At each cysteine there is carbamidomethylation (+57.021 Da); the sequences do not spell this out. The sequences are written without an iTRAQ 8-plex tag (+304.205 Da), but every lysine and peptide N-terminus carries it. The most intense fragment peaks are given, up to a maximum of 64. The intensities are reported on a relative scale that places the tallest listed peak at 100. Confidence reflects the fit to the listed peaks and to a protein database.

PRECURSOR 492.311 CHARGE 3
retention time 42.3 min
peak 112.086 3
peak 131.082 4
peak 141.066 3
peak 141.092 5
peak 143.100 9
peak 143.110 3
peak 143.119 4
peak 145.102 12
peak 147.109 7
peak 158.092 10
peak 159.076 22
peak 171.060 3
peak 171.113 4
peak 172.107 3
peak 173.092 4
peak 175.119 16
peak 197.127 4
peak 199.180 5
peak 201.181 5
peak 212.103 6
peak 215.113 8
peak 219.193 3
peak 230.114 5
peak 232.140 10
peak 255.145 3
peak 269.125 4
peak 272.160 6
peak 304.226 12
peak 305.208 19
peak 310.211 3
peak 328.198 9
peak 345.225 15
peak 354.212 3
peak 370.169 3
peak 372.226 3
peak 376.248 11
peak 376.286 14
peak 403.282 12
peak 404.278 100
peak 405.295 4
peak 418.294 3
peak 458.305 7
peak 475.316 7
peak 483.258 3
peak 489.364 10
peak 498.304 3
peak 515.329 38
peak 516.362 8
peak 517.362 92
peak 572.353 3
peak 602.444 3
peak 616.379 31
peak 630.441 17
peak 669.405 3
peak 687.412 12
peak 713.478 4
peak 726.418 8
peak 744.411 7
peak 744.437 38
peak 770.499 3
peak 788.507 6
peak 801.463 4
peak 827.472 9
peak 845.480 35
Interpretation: VLITGATGLLGR (confidence 0.99)
Molecular formula: C59[13C]7H119N18[15N]O18; Calculated mass: 1473.9186 Da; Matched intensity: 76%; Species: Mus musculus; Observed mass: 1473.911 Da
Peaks accounted for: imm R-NH3 112.086, int TG-CO 131.082, int TG-H2O 141.066, y1-NH3+ 158.092, int TG 159.076, int GL 171.113, int AT 173.092, y1+ 175.119, int TGA-H2O 212.103, y2-NH3+ 215.113, int TGA 230.114, y2+ 232.140, int ITG 272.160, y3-NH3+ 328.198, y3+ 345.225, a1+ 376.286, b1+ 404.278, y4+ 458.305, a2+ 489.364, y5-NH3+ 498.304, y5+ 515.329, b2+ 517.362, a3+ 602.444, y6+ 616.379, b3+ 630.441, y7-H2O+ 669.405, y7+ 687.412, b4-H2O+ 713.478, y8-H2O+ 726.418, y8+ 744.437, b5-H2O+ 770.499, b5+ 788.507, y9-H2O+ 827.472, y9+ 845.480

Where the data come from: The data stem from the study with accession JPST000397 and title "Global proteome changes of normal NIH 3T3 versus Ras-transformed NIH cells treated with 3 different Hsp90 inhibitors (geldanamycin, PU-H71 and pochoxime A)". Species of origin: Mus musculus. Sample details: material: cultured fibroblast cells; time: 24 h treatment; medium: DMEM with 10% fetal bovine serum; mixed in run: normal NIH-3T3 and Ras-transformed NIH-3T3 cells treated with vehicle (DMSO), geldanamycin, PU-H71 or pochoxime A. Digest: trypsin. The experiment used TripleTOF 5600 as its mass spectrometer.